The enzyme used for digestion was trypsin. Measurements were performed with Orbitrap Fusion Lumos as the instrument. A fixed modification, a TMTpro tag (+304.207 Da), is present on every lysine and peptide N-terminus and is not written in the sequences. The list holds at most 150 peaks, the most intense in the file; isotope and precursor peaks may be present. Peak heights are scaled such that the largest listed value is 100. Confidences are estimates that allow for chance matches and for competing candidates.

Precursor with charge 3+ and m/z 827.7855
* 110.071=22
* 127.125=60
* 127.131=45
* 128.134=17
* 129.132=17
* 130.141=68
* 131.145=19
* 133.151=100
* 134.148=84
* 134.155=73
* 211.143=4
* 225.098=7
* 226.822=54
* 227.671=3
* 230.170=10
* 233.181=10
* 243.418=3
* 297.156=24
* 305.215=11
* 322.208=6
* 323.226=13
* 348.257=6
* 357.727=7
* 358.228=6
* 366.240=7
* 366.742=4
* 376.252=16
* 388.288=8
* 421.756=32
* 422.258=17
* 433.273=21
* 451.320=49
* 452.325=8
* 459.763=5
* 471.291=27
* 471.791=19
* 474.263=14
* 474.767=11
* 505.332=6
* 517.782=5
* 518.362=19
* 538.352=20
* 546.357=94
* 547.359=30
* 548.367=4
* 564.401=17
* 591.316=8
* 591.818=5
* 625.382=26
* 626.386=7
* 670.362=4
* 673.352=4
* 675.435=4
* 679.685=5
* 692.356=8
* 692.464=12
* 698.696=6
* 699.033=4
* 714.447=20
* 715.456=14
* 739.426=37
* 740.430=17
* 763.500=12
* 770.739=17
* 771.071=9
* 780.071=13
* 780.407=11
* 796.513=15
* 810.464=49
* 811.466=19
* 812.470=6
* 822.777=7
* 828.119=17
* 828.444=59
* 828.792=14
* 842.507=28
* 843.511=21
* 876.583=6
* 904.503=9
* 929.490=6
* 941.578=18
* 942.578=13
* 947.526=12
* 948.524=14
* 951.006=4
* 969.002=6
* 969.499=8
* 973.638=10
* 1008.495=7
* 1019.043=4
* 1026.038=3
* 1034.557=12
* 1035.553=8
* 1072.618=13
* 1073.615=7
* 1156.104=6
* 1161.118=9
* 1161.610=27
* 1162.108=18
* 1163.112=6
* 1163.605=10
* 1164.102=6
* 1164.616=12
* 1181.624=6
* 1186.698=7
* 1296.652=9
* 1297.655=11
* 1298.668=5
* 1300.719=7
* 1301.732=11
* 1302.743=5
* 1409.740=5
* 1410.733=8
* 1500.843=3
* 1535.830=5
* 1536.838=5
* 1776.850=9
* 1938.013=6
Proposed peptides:
1. AGLPAQVMIDFSHANSSK (0.98)
Modifications: only the fixed ones
Bond coverage: 16 of 17
Observed mass: 2480.335 Da
Stretches of unproven order: P4-A5
Marked peaks: 451.320 -> y1 | 538.352 -> y2 | 625.382 -> y3 | 739.426 -> y4 | 810.464 -> y5 | 947.526 -> y6 | 474.263 -> y6(2+) | 1034.557 -> y7 | 517.782 -> y7(2+) | 1181.624 -> y8 | 591.316 -> y8(2+) | 1296.652 -> y9 | 1409.740 -> y10 | 376.252 -> b1 | 433.273 -> b2 | 546.357 -> b3 | 714.447 -> b5 | 842.507 -> b6 | 941.578 -> b7 | 1072.618 -> b8 | 1300.719 -> b10 | 1163.605 -> y8-18 | 348.257 -> a1 | 518.362 -> a3 | 211.143 -> int LP | 225.098 -> int SH | 297.156 -> int PAQ | 110.071 -> immonium H | 305.215 -> whole tag | 127.125 -> tag reporter | 127.131 -> tag reporter | 128.134 -> tag reporter | 129.132 -> tag reporter | 130.141 -> tag reporter | 131.145 -> tag reporter | 133.151 -> tag reporter | 134.148 -> tag reporter | 134.155 -> tag reporter | 452.325 -> y1 M+1 | 474.767 -> y6(2+) M+1 | 547.359 -> b3 M+1 | 548.367 -> b3 M+2 | 591.818 -> y8(2+) M+1 | 626.386 -> y3 M+1 | 715.456 -> b5 M+1 | 740.430 -> y4 M+1 | 811.466 -> y5 M+1 | 812.470 -> y5 M+2 | 843.511 -> b6 M+1 | 942.578 -> b7 M+1 | 948.524 -> y6 M+1 | 1035.553 -> y7 M+1 | 1073.615 -> b8 M+1 | 1164.616 -> y8-18 M+1 | 1297.655 -> y9 M+1 | 1298.668 -> y9 M+2 | 1301.732 -> b10 M+1 | 1302.743 -> b10 M+2 | 1410.733 -> y10 M+1